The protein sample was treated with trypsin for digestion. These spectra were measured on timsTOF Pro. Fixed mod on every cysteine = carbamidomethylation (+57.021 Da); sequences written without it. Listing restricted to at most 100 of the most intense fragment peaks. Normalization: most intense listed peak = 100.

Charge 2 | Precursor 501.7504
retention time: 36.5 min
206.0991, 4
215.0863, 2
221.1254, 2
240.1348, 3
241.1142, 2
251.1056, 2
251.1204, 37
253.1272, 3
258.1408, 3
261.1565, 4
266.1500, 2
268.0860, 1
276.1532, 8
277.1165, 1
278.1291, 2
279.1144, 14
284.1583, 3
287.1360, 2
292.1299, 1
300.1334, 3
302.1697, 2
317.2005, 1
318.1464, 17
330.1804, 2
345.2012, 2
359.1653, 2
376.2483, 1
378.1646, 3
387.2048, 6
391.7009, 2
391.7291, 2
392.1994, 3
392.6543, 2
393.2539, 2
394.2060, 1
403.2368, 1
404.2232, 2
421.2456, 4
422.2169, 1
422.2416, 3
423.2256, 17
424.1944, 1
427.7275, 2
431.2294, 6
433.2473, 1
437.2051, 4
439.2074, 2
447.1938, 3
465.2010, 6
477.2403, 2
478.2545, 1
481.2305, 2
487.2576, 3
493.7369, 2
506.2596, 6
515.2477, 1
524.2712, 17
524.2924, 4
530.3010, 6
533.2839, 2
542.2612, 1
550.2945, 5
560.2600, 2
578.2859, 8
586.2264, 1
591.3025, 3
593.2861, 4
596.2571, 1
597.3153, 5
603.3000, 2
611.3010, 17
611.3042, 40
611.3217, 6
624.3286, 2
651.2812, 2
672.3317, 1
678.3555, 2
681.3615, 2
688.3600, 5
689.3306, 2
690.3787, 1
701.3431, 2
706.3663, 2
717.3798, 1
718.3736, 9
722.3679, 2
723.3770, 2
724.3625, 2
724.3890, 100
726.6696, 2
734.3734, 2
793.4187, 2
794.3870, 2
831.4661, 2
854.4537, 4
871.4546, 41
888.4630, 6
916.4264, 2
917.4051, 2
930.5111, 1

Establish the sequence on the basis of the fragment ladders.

Converting the precursor at m/z 501.7504 (2+) to neutral mass gives 1001.486 Da.

y ladder as read from the C-terminus, with water plus a proton (19.018) as the base:
y2 276.1532: +257.1354 = a gap that fits A + W, or E + K, or R + T (order open)
y3 423.2256: +147.0724 = F
y4 524.2712: +101.0456 = T
y5 611.3042: +87.0330 = S
y6 724.3890: +113.0848 = L/I
y7 871.4546: +147.0656 = F
Interval from the last y ion to the full peptide (MH+): 131.04 = M

b series, N-terminal residue first, counted from a proton (1.007):
b2 279.1144: +278.1071 = a gap that fits D + Y, or F + M (order open)
b3 392.1994: +113.0850 = L/I

What the steps support is MFLSTF(257.1354 Da); they leave the rest open. Each L may be isoleucine.

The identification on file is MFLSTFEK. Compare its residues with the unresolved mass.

EK weighs 257.138, for the gap of 257.1354.
Total: 1001.489 Da calculated, 1001.486 Da from the precursor.

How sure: 0.99
Fragment ions: 251.12 [a2] | 258.14 [y2-18] | 276.15 [y2] | 277.12 [int FE] | 279.11 [b2] | 284.16 [int LST-18] | 302.17 [int LST] | 378.16 [int TFE] | 392.20 [b3] | 423.23 [y3] | 465.20 [int STFE] | 506.26 [y4-18] | 524.27 [y4] | 593.29 [y5-18] | 611.30 [y5] | 706.37 [y6-18] | 724.39 [y6] | 871.45 [y7]